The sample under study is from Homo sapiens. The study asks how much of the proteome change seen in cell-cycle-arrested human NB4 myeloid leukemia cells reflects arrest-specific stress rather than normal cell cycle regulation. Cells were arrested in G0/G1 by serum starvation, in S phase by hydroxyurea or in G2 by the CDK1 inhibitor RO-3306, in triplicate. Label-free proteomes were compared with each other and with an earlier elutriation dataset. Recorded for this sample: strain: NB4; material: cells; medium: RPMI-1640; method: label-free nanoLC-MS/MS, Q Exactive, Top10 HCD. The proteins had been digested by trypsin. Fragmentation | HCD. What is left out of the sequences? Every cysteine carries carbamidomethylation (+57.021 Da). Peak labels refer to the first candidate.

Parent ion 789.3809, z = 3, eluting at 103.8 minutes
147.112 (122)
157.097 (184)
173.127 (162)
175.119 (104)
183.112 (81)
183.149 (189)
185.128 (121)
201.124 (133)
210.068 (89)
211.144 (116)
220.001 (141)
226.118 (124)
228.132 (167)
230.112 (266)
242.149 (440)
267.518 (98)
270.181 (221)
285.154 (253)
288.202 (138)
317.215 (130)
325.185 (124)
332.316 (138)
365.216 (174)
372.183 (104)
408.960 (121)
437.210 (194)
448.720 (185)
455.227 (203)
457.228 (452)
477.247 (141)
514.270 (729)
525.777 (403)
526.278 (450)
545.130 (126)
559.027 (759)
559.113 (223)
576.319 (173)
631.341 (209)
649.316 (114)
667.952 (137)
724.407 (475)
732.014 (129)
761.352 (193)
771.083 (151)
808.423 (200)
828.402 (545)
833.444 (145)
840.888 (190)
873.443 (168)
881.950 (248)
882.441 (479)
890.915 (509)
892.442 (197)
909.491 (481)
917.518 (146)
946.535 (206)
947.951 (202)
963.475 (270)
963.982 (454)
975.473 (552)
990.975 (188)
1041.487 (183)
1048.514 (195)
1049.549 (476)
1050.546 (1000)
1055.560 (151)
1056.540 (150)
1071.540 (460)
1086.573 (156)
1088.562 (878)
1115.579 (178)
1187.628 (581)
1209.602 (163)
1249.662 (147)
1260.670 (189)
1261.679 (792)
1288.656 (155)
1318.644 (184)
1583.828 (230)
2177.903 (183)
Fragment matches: 147.112 y1 +K; 477.247 y4 +GCL; 576.319 y5 +V; 828.402 y7 +DH; 975.473 y8 +F; 1088.562 y9 +L; 1187.628 y10 +V; 1318.644 y11 +M; 890.915 y15 2+; 990.975 y17 2+ +SL; 1041.487 y18 2+ +T; 157.097 b1 +[Carbamyl]-L; 285.154 b2 +Q; 1071.540 y9-NH3; 455.227 b4-H2O
Best match: [Carbamyl]-LQTSLTCNSMVLFDHVGCLK
P(correct): 99%
Modifications: carbamylation on the N-terminus | Chemical formula: C100H164N28O32S3 | Calculated mass: 2365.1229 Da | Precursor mass error: -0.8 ppm | Intensity explained: 25% | Cleavages seen: 12 of 19 | Protein: DNA topoisomerase 2-alpha (TOP2A, P11388) | Species: Homo sapiens